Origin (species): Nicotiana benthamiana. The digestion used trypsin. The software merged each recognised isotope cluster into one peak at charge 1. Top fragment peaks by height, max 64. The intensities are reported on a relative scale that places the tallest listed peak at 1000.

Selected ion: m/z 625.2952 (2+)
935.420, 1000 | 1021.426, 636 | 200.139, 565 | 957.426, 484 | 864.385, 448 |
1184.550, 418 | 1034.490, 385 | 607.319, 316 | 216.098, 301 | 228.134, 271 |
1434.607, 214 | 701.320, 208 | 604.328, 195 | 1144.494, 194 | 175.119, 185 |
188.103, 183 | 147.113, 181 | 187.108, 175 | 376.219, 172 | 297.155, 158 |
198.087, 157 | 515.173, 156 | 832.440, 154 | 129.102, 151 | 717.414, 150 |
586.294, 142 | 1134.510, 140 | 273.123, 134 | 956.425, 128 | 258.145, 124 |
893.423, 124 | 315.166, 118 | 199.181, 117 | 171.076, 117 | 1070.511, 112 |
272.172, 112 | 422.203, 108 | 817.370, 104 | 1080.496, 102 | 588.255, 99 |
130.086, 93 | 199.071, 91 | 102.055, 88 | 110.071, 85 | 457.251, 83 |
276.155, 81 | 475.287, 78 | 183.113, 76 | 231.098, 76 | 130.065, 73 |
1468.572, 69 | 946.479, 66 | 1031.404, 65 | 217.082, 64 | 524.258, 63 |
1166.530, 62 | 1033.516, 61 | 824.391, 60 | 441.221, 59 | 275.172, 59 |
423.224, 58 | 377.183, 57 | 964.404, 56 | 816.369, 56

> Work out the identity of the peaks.
175.119 y1 +R; 272.172 y2 +P; 457.251 y4 +GQ; 586.294 y5 +E; 701.320 y6 +D; 864.385 y7 +Y; 935.420 y8 +A; 1034.490 y9 +V; 216.098 b2 +NT; 315.166 b3 +V; 198.087 b2-H2O; 199.071 b2-NH3; 297.155 b3-H2O; 188.103 a2; 102.055 imm E

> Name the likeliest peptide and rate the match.
NTVAYDEGQPR
Probability: 99%
Could also be: nothing close

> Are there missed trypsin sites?
None were missed.

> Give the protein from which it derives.
DNA (cytosine-5-)-methyltransferase (LOC104233873, A0A1U7X0F9, Nicotiana sylvestris), residues 504 to 514; it is shared, with other genes numbering 4.

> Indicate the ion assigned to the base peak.
mz=935.420; ion=y8; description=the last 8 residues (AYDEGQPR), charge 1+

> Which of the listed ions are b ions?
b2 and b3.